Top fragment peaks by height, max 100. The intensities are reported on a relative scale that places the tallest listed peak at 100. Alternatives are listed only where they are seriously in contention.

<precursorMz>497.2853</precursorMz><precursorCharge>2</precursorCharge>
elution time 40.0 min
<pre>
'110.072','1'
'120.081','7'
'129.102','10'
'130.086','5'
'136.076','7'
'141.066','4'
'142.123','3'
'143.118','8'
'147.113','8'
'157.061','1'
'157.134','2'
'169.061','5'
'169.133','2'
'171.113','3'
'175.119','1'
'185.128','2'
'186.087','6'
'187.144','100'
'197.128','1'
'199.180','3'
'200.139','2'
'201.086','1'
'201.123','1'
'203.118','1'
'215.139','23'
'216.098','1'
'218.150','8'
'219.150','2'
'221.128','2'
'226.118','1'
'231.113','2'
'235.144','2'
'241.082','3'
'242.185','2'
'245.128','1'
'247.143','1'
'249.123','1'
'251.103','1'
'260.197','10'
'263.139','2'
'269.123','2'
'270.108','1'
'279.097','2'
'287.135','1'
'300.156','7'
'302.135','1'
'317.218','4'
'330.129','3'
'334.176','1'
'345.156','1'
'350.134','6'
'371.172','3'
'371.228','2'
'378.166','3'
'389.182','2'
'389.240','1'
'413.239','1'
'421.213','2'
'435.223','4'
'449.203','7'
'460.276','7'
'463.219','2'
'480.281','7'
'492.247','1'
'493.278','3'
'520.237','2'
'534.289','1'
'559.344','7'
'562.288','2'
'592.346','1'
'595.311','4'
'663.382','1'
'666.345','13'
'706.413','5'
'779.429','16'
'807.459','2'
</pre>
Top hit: TLIADYVAK (99%)
Mods: none
Calculated mass: 992.5542 Da
Mass error: +1.8 ppm
Intensity explained: 69%
Protein: Collectin-10 (COLEC10, Q9Y6Z7)
Taxon: Homo sapiens
Neutral mass: 992.556 Da
Peak labels: 147.11 -> y1 +K, 218.15 -> y2 +A, 317.22 -> y3 +V, 480.28 -> y4 +Y, 595.31 -> y5 +D, 666.35 -> y6 +A, 779.43 -> y7 +I, 215.14 -> b2 +TL, 129.10 -> y1-H2O, 130.09 -> y1-NH3, 200.14 -> y2-H2O, 201.12 -> y2-NH3, 197.13 -> b2-H2O, 187.14 -> a2, 143.12 -> int. VA-CO, 157.13 -> int. IA-CO, 171.11 -> int. VA, 185.13 -> int. IA, 235.14 -> int. YV-CO, 251.10 -> int. DY-CO, 263.14 -> int. YV, 279.10 -> int. DY, 300.16 -> int. IAD, 334.18 -> int. YVA, 350.13 -> int. ADY, 378.17 -> int. DYV, 413.24 -> int. LIAD, 449.20 -> int. ADYV, 463.22 -> int. IADY, 136.08 -> imm(Y)

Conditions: Species: Homo sapiens. The spectra were recorded with HCD fragmentation.